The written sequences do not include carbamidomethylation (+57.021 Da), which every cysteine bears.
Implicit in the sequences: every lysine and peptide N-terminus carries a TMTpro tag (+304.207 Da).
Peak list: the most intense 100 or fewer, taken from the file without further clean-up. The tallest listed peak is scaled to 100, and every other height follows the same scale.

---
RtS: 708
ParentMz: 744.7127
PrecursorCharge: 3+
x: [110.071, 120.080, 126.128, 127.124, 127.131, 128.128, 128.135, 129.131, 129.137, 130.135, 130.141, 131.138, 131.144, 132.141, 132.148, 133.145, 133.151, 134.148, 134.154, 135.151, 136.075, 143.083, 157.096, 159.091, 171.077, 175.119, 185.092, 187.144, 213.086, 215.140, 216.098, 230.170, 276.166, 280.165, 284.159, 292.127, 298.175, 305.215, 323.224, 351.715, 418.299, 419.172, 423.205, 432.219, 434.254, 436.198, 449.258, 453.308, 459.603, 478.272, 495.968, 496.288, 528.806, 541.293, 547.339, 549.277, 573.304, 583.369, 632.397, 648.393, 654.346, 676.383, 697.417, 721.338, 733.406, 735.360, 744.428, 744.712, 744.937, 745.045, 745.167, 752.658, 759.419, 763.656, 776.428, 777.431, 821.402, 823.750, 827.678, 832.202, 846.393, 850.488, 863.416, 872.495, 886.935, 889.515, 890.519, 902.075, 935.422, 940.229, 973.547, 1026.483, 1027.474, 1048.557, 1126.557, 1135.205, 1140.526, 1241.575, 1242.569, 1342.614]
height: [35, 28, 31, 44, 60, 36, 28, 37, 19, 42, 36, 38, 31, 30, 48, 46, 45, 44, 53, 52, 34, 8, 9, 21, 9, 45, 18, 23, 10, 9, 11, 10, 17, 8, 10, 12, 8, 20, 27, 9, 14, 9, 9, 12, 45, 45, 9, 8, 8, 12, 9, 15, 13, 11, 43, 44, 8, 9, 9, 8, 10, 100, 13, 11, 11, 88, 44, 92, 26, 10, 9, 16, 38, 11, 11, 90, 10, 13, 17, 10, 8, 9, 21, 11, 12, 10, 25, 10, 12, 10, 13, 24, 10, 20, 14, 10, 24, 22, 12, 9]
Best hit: ELETLTTNYQWLCTR [0.99]
PTMs: only the fixed ones; Elemental formula: C92[13C]7H155N23[15N]2O31S; Bonds covered: 14 of 14; Organism: Homo sapiens; Residues the ladder does not order: none
Explained peaks: {"175.12": "y1 +R", "276.17": "y2 +T", "436.20": "y3 +C", "549.28": "y4 +L", "735.36": "y5 +W", "863.42": "y6 +Q", "432.22": "y6++", "1026.48": "y7 +Y", "1140.53": "y8 +N", "1241.58": "y9 +T", "1342.61": "y10 +T", "434.25": "b1 +E", "547.34": "b2 +L", "676.38": "b3 +E", "777.43": "b4 +T", "890.52": "b5 +L", "419.17": "y3-NH3", "846.39": "y6-NH3", "423.21": "y6-H2O++", "759.42": "b4-H2O", "872.50": "b5-H2O", "973.55": "b6-H2O", "648.39": "a3", "744.71": "precursor+++", "187.14": "internal TL-CO", "215.14": "internal TL", "216.10": "internal TN", "292.13": "internal YQ", "136.08": "immonium Y", "159.09": "immonium W", "305.22": "cleaved tag", "126.13": "reporter", "127.12": "reporter", "127.13": "reporter", "128.13": "reporter", "128.14": "reporter", "129.13": "reporter", "129.14": "reporter", "130.14": "reporter", "130.14": "reporter", "131.14": "reporter", "131.14": "reporter", "132.14": "reporter", "132.15": "reporter", "133.15": "reporter", "133.15": "reporter", "134.15": "reporter", "134.15": "reporter", "135.15": "reporter", "745.05": "precursor+++ iso1", "1242.57": "y9 iso1"}

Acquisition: The sample originates from Homo sapiens. Sample details: run type: fraction series; material: spinal cord tissue; extract: high-pH reversed-phase peptide fraction; fraction: 87. Enzymatic digestion was performed using trypsin. Precursors were fragmented using HCD; instrument: Orbitrap Astral.